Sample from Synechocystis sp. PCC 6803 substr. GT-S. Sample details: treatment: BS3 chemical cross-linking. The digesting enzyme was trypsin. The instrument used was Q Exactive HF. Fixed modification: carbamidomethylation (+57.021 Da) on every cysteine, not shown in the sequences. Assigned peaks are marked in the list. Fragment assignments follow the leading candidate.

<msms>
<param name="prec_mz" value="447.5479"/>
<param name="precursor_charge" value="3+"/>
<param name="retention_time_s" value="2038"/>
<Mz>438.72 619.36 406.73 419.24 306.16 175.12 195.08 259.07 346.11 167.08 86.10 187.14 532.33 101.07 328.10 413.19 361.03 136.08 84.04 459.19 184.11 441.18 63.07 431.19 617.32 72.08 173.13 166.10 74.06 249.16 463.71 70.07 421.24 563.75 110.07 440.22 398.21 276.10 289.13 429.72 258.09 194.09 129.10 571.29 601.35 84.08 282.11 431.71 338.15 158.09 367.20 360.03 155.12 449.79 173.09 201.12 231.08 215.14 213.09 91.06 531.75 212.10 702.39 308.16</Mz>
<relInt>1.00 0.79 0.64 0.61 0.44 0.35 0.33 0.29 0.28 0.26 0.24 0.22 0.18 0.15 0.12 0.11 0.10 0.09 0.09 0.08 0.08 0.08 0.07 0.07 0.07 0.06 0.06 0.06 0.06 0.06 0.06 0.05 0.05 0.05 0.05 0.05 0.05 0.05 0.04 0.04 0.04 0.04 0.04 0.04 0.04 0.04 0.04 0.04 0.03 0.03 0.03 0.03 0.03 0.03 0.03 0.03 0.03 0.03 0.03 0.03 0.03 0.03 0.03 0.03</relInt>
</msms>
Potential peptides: unassigned
Observed mass: 1339.622 Da